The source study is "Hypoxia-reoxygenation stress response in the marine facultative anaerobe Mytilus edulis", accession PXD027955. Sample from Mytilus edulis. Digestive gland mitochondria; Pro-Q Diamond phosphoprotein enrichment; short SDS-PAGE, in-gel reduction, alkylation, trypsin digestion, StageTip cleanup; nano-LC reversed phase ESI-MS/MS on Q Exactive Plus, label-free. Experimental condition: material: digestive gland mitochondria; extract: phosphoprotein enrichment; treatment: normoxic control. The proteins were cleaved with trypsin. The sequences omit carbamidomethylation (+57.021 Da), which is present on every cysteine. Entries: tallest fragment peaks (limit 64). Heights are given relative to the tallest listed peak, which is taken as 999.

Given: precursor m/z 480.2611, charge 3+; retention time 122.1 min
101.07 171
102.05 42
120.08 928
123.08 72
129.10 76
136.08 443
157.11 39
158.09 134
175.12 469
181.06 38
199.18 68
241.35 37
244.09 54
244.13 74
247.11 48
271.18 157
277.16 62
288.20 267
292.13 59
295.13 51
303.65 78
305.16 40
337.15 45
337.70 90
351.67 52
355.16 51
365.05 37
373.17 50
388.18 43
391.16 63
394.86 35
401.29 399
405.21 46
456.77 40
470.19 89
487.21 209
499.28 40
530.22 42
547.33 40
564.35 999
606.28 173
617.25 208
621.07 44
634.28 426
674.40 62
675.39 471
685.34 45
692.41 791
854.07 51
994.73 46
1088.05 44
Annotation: 175.12 = y1 +R | 288.20 = y2 +L | 401.29 = y3 +L | 564.35 = y4 +Y | 692.41 = y5 +Q | 244.13 = b2 +DK | 373.17 = b3 +E | 487.21 = b4 +N | 634.28 = b5 +F | 157.11 = y1-H2O | 158.09 = y1-NH3 | 271.18 = y2-NH3 | 547.33 = y4-NH3 | 675.39 = y5-NH3 | 355.16 = b3-H2O | 470.19 = b4-NH3 | 617.25 = b5-NH3 | 606.28 = a5 | 244.09 = int. EN | 277.16 = int. YL | 292.13 = int. QY | 391.16 = int. ENF | 405.21 = int. LQY | 101.07 = imm Q | 102.05 = imm E | 120.08 = imm F | 136.08 = imm Y
Assignment: DKENFLQYLLR
Probability: 0.99
Not ruled out: none close
Chemical formula: C66H103N17O19
Error: -0.1 ppm
Explained intensity: 85%
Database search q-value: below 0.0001
Protein: SRCR domain-containing protein (MEDL_37353, A0A8S3SWP0)
Location: 984-994
Neutral mass: 1437.761 Da
Order not shown by the fragments: D1-K2